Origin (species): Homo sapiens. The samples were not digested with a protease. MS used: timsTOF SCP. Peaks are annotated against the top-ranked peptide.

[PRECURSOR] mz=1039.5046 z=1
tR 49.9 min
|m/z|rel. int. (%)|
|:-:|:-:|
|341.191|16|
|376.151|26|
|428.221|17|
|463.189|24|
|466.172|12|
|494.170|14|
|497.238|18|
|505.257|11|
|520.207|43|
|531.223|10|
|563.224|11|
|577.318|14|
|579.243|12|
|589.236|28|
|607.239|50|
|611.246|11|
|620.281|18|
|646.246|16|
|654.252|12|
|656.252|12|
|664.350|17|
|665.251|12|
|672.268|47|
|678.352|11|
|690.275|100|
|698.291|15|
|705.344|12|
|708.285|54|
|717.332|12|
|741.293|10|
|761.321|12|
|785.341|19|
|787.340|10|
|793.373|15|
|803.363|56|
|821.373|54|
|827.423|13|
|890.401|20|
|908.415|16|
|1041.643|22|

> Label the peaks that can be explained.
577.318: y_6
664.350: y_7 +S
827.423: y_8 +Y
376.151: b_3 +DPY
463.189: b_4 +S
520.207: b_5 +G
607.239: b_6 +S
708.285: b_7 +T
821.373: b_8 +I
908.415: b_9 +S
589.236: b_6-18
690.275: b_7-18
803.363: b_8-18
890.401: b_9-18
579.243: a_6
793.373: a_8

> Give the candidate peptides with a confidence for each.
DPYSGSTISL - 99%